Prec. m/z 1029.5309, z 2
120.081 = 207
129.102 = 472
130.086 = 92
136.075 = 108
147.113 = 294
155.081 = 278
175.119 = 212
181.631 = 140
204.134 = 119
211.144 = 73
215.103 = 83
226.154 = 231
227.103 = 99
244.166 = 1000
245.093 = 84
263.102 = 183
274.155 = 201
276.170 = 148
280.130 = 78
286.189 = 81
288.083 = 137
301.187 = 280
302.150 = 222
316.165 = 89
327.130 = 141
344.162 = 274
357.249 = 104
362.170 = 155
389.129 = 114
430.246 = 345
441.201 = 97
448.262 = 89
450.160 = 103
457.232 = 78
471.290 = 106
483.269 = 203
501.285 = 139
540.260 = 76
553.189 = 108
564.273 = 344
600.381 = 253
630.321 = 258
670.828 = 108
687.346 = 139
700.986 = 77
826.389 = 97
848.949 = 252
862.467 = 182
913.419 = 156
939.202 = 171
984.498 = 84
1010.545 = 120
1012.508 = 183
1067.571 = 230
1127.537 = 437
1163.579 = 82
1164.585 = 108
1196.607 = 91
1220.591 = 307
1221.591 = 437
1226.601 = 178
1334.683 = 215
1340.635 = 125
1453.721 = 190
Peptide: [Formyl]-FSVPGFKAEGPEVDVNLPK
How sure: 70%
Alternative assignments: FS[Formyl]VPGFKAEGPEVDVNLPK (15%)
Localization is not certain.
Source protein: AHNAK nucleoprotein (Ahnak, E9Q616); Neutral mass: 2057.047 Da
Ions assigned, assuming the first:
y2+	244.166
y1-H2O+	129.102
b11-H2O+	1127.537
PGFK internal	430.246
b11-H2O++	564.273
y1+	147.113
b3-H2O+	344.162
PGFKAE internal	630.321
y16++	848.949
y2-H2O+	226.154
y10+	1067.571
PGF internal	302.150
Imm-F	120.081
b2+	263.102
b3+	362.170
b13++	687.346
y9+	1010.545
y4+	471.290
y3+	357.249
PEVD internal	441.201
y1-NH3+	130.086
y11+	1196.607
b2-H2O+	245.093

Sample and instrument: Sample origin: Mus musculus. Experimental condition: material: keratinocytes; genotype: Cre-inducible TurboID-MAP3K1 transgenic. Protease: trypsin. Instrument: Orbitrap Eclipse, HCD.